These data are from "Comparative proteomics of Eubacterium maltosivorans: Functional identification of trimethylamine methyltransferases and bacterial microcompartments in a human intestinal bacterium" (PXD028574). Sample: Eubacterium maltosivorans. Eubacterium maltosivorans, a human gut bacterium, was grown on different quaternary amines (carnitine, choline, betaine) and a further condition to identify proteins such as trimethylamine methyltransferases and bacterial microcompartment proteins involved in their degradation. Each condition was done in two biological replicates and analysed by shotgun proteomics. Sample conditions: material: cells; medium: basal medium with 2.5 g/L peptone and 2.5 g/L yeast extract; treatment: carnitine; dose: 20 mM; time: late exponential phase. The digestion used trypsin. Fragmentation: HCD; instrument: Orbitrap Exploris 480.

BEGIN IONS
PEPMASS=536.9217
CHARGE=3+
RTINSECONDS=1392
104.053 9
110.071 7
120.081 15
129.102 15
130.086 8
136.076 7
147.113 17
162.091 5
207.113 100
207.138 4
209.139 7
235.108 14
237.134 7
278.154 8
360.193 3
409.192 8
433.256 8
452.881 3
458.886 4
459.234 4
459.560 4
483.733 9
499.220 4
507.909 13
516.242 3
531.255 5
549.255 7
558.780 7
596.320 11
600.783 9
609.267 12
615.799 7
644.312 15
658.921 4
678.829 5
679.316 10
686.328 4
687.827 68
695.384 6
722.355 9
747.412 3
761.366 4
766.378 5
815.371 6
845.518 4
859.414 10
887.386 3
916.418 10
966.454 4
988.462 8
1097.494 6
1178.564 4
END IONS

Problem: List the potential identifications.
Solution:
#1 SFSGNKEHLAEMMK	almost certain

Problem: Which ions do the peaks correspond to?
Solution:
Imm-M	104.053
Imm-H	110.071
Imm-F	120.081
y1-H2O	129.102
y1-NH3	130.086
y1	147.113
a2	207.113
b2	235.108
y2	278.154
y3	409.192
y12(3+)	458.886
y13(3+)	507.909
y9(2+)	558.780
b11(2+)	600.783
y5	609.267
y10(2+)	615.799
y11(2+)	644.312
y12-H2O(2+)	678.829
y12-NH3(2+)	679.316
y12(2+)	687.827
y6	722.355
y13(2+)	761.366
y7	859.414
b8	887.386
y8	988.462